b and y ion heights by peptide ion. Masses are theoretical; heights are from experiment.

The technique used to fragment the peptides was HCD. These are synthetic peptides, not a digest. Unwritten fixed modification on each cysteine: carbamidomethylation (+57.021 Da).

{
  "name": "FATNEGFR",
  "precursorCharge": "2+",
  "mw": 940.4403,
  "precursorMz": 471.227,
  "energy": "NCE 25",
  "ms2": {"175.119": [28, "y1"],"219.113": [346, "b2"],"311.651": [13, "y5++"],"320.160": [54, "b3"],"322.187": [23, "y2"],"362.175": [88, "y6++"],"379.209": [179, "y3"],"397.693": [14, "y7++"],"434.203": [5, "b4"],"508.251": [131, "y4"],"563.246": [15, "b5"],"622.294": [258, "y5"],"723.342": [999, "y6"],"794.379": [297, "y7"]}
}

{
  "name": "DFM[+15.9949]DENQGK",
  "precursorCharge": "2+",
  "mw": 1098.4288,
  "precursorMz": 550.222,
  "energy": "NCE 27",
  "ms2": {"147.113": [328, "y1"],"204.134": [250, "y2"],"263.103": [276, "b2"],"410.138": [176, "b3"],"419.174": [411, "y7++"],"446.236": [150, "y4"],"492.708": [301, "y8++"],"575.278": [345, "y5"],"690.305": [999, "y6"],"837.341": [923, "y7"]}
}

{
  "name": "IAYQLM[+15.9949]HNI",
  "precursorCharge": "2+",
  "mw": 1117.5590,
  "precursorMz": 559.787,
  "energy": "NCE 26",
  "ms2": {"132.102": [51, "y1"],"185.128": [633, "b2"],"246.145": [50, "y2"],"348.192": [118, "b3"],"383.204": [205, "y3"],"386.195": [50, "y6++"],"467.726": [787, "y7++"],"476.250": [110, "b4"],"494.239": [147, "b8++"],"503.245": [130, "y8++"],"530.239": [255, "y4"],"589.334": [37, "b5"],"643.323": [559, "y5"],"736.370": [40, "b6"],"771.382": [373, "y6"],"873.429": [24, "b7"],"934.445": [999, "y7"],"987.472": [53, "b8"],"1005.482": [681, "y8"]}
}

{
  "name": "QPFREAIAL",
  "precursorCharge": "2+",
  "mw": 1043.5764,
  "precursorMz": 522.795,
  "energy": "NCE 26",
  "ms2": {"132.102": [573, "y1"],"203.139": [999, "y2"],"316.223": [33, "y3"],"421.730": [24, "b7++"],"457.248": [329, "b8++"],"458.766": [26, "y8++"],"672.404": [54, "y6"],"729.368": [54, "b6"],"819.472": [108, "y7"],"842.452": [184, "b7"],"913.489": [169, "b8"],"916.525": [28, "y8"]}
}

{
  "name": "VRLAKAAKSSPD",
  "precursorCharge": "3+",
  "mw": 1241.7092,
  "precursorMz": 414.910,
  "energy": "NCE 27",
  "ms2": {"134.045": [16, "y1"],"220.653": [18, "b4++"],"231.098": [832, "y2"],"256.177": [97, "b2"],"284.700": [120, "b5++"],"318.130": [64, "y3"],"320.219": [482, "b6++"],"338.169": [131, "y7++"],"355.737": [72, "b7++"],"369.261": [97, "b3"],"402.217": [70, "y8++"],"405.162": [14, "y4"],"419.785": [198, "b8++"],"440.298": [789, "b4"],"463.301": [144, "b9++"],"494.277": [29, "y10++"],"506.817": [999, "b10++"],"533.257": [187, "y5"],"555.343": [34, "b11++"],"568.393": [499, "b5"],"572.328": [25, "y11++"],"604.294": [459, "y6"],"639.430": [31, "b6"],"675.331": [469, "y7"],"710.467": [49, "b7"],"803.426": [22, "y8"],"838.562": [12, "b8"]}
}

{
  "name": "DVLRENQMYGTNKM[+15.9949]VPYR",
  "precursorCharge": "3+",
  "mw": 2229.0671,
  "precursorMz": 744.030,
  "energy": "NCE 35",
  "ms2": {"175.119": [571, "y1"],"215.103": [359, "b2"],"328.187": [45, "b3"],"338.182": [61, "y2"],"364.190": [106, "b6++"],"405.221": [96, "y6++"],"428.220": [382, "b7++"],"435.235": [999, "y3"],"462.242": [61, "y7++"],"484.288": [110, "b4"],"493.740": [40, "b8++"],"512.766": [44, "y8++"],"534.303": [614, "y4"],"541.277": [106, "y9++"],"613.330": [190, "b5"],"622.808": [68, "y10++"],"681.339": [394, "y5"],"688.328": [35, "y11++"],"727.373": [466, "b6"],"809.434": [179, "y6"],"855.432": [962, "b7"],"923.477": [117, "y7"],"986.472": [580, "b8"],"1024.524": [48, "y8"],"1081.546": [184, "y9"],"1149.536": [168, "b9"],"1206.557": [119, "b10"],"1244.609": [56, "y10"],"1307.605": [49, "b11"],"1421.648": [29, "b12"]}
}

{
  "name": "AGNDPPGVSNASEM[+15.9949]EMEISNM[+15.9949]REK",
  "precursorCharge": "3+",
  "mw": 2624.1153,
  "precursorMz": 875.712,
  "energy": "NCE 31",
  "ms2": {"129.066": [110, "b2"],"243.109": [473, "b3"],"358.136": [807, "b4"],"455.188": [230, "b5"],"577.271": [94, "y9++"],"708.331": [178, "b8"],"780.367": [281, "y6"],"823.347": [89, "y13++"],"893.451": [137, "y7"],"959.403": [237, "y16++"],"1008.937": [118, "y17++"],"1022.494": [400, "y8"],"1037.448": [283, "y18++"],"1085.974": [999, "y19++"],"1134.501": [981, "y20++"]}
}

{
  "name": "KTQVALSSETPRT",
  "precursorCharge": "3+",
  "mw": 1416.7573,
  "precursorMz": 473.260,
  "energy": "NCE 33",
  "ms2": {"120.066": [56, "y1"],"187.113": [112, "y3++"],"229.142": [21, "b4++"],"230.150": [33, "b2"],"237.637": [54, "y4++"],"264.661": [106, "b5++"],"276.167": [54, "y2"],"321.203": [37, "b6++"],"345.674": [12, "y6++"],"358.208": [176, "b3"],"364.719": [35, "b7++"],"373.219": [941, "y3"],"389.190": [13, "y7++"],"457.277": [446, "b4"],"474.267": [946, "y4"],"523.280": [20, "b10++"],"528.314": [999, "b5"],"603.310": [579, "y5"],"641.398": [422, "b6"],"690.342": [591, "y6"],"728.430": [87, "b7"],"777.374": [591, "y7"],"815.462": [45, "b8"],"890.458": [83, "y8"],"944.505": [46, "b9"],"961.495": [9, "y9"]}
}

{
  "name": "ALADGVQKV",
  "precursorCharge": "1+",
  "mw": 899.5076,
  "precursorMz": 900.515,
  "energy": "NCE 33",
  "ms2": {"185.128": [649, "b2"],"246.181": [999, "y2"],"374.240": [735, "y3"],"428.214": [559, "b5"],"527.282": [609, "b6"],"530.330": [720, "y5"],"645.357": [553, "y6"],"716.394": [504, "y7"]}
}

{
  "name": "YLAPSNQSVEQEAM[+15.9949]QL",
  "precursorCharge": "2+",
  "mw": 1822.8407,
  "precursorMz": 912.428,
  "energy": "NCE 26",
  "ms2": {"260.160": [903, "y2"],"277.155": [999, "b2"],"348.192": [637, "b3"],"407.196": [995, "y3"],"478.233": [397, "y4"],"532.277": [59, "b5"],"607.276": [128, "y5"],"646.320": [159, "b6"],"735.334": [278, "y6"],"774.378": [393, "b7"],"861.410": [125, "b8"],"864.377": [288, "y7"],"960.479": [487, "b9"],"1050.477": [128, "y9"],"1089.521": [340, "b10"],"1178.536": [64, "y10"],"1292.579": [60, "y11"],"1346.622": [419, "b12"],"1417.659": [342, "b13"],"1476.663": [292, "y13"],"1547.701": [133, "y14"],"1564.695": [209, "b14"]}
}

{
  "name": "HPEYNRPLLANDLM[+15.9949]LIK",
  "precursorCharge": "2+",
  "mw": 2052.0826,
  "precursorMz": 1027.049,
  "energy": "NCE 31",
  "ms2": {"147.113": [215, "y1"],"235.119": [999, "b2"],"260.197": [269, "y2"],"364.162": [83, "b3"],"373.281": [279, "y3"],"520.316": [131, "y4"],"633.400": [364, "y5"],"653.339": [72, "b11++"],"710.852": [338, "b12++"],"767.394": [377, "b13++"],"840.912": [925, "b14++"],"845.471": [65, "y14++"],"862.470": [58, "y7"],"897.454": [726, "b15++"],"909.993": [153, "y15++"],"933.507": [47, "y8"],"953.996": [602, "b16++"],"958.519": [551, "y16++"],"1007.506": [75, "b8"],"1120.590": [92, "b9"],"1191.627": [66, "b10"],"1256.728": [59, "y11"],"1305.670": [134, "b11"],"1420.697": [578, "b12"],"1533.781": [153, "b13"],"1689.936": [42, "y14"]}
}